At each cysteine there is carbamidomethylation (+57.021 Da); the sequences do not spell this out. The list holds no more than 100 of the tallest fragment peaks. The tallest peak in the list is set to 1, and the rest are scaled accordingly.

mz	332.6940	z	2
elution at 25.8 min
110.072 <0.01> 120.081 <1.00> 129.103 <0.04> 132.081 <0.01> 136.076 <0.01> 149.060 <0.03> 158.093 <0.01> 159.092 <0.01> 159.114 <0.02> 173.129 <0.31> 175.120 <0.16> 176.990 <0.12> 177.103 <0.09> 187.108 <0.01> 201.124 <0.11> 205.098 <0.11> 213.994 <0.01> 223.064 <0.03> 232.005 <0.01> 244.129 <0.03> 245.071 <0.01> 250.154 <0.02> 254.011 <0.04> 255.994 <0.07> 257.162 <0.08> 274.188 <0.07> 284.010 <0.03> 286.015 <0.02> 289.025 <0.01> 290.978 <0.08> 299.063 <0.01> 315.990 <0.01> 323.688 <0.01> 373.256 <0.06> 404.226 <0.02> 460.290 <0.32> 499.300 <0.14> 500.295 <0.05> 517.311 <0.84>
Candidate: FGSVVR
Est. probability: 0.99
Calculated mass: 663.3704 Da; Precursor mass error: +4.6 ppm; Share of listed intensity explained: 74%; Protein's organism: Homo sapiens
Fragment ions: Imm-F 120.08; y_1-NH3+ 158.09; internal SV-CO 159.11; y_1+ 175.12; a_2+ 177.10; internal SV 187.11; b_2+ 205.10; internal GSV 244.13; y_5-H2O++ 250.15; y_2-NH3+ 257.16; y_2+ 274.19; precursor-H2O++ 323.69; y_3+ 373.26; y_4+ 460.29; y_5-H2O+ 499.30; y_5+ 517.31

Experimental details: organism=Homo sapiens. Digest: trypsin. MS/MS fragmentation: HCD.